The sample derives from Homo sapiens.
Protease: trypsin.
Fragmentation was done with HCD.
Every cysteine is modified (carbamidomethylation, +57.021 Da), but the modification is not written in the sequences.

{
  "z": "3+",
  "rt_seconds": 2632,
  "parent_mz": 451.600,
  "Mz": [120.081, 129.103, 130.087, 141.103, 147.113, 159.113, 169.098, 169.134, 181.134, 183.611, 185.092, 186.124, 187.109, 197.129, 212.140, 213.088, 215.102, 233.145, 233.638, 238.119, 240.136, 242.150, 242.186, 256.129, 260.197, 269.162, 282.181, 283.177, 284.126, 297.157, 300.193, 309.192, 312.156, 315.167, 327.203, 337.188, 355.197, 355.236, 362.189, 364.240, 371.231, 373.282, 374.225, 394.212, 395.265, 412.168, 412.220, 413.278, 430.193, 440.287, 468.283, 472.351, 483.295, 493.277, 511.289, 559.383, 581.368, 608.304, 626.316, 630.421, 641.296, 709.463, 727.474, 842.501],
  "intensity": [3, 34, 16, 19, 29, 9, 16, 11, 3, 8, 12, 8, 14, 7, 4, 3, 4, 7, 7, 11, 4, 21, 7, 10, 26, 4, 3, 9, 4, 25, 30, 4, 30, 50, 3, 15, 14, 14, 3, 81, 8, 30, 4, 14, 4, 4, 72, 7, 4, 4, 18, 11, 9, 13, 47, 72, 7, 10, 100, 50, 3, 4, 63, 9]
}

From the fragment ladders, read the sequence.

The neutral mass calculated from the precursor m/z 451.600 and charge 3+ is 1351.778 Da.

y ladder (C-terminus first), start = water + proton (19.018):
y1 147.113: +128.095 = K
y2 260.197: +113.084 = L/I
y3 373.282: +113.085 = L/I
y4 472.351: +99.069 = V
y5 559.383: +87.032 = S
y6 630.421: +71.038 = A
y7 727.474: +97.053 = P
y8 842.501: +115.027 = D
From the last y ion to the whole peptide (MH+): 510.28 = a gap, not read here

b ions read from the N-terminal end; the starting point is a proton (1.007):
b2 186.124: +185.117 = a gap (could be G + K, in either order)
b3 315.167: +129.043 = tentatively E
b4 412.220: +97.053 = P
b5 511.289: +99.069 = V
b6 626.316: +115.027 = D

These singly charged ions give only part of the sequence: {185.117}{129.043}PVDPASVLLK. L is written for L/I.

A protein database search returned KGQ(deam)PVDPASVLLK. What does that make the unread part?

- KG: calculated 185.116, observed 185.117
- Q(deam): calculated 129.043, observed 129.043
Total: 1351.771 Da calculated, 1351.778 Da from the precursor.

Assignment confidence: near certain, 99%
Fragment assignments: y(1)-H2O at 129.103; y(1)-NH3 at 130.087; y(1) at 147.113; internal SV-CO at 159.113; b(2)-NH3 at 169.098; internal PV-CO at 169.134; internal DP-CO at 185.092; b(2) at 186.124; internal SV at 187.109; internal PV at 197.129; internal DP at 213.088; internal VD at 215.102; internal PAS-H2O at 238.119; y(2)-H2O at 242.186; internal PAS at 256.129; y(2) at 260.197; internal SVL-H2O at 282.181; internal GQ(deam)P at 284.126; b(3)-H2O at 297.157; internal SVL at 300.193; internal PVD at 312.156; b(3) at 315.167; internal PASV at 355.197; y(7)-H2O 2+ at 355.236; b(7) 2+ at 362.189; y(7) 2+ at 364.240; internal ASVL at 371.231; y(3) at 373.282; b(4)-H2O at 394.212; b(4) at 412.220; internal SVLL at 413.278; internal PASVL at 468.283; y(4) at 472.351; a(5) at 483.295; b(5)-H2O at 493.277; b(5) at 511.289; y(5) at 559.383; internal PASVLL at 581.368; b(6)-H2O at 608.304; b(6) at 626.316; y(6) at 630.421; y(7)-H2O at 709.463; y(7) at 727.474; y(8) at 842.501